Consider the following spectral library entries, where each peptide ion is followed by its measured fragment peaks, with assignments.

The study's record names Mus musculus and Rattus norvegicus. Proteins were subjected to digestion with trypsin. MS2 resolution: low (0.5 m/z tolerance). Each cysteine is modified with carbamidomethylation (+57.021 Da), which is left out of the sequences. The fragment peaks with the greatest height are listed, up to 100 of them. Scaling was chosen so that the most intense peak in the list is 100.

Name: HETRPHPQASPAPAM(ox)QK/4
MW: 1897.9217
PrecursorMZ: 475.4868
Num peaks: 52
263.9 2
295.6 51 y5^2
296.8 1
298.8 1
330.2 1
366.4 2
372.0 2
375.4 3
379.7 16 b6^2 or y7^2
381.3 18 b10^3
398.3 2
403.8 4
404.6 3
407.8 9 b11-H2O^3
408.5 1
413.5 14
414.1 3
422.2 2 y3
426.2 1
427.9 16
428.7 8
431.3 1
437.4 100 b12^3
456.7 2
458.0 1
458.8 2 y9^2
459.8 1
464.5 3
466.5 2
467.3 2
493.2 5 y4
494.3 2 y4 isotope
515.8 1
528.7 2
537.5 3
562.4 15 b10-H2O^2 or y11-H2O^2
563.1 3
571.5 35 y11^2 or b10^2
572.3 2
579.3 1
590.3 43 y5
591.3 9 y5 isotope
592.4 2
616.3 1
646.7 2
655.5 79 b12^2
656.4 4
657.5 2
661.5 2
662.6 2
758.4 2
857.7 2
Probability correct: 0.99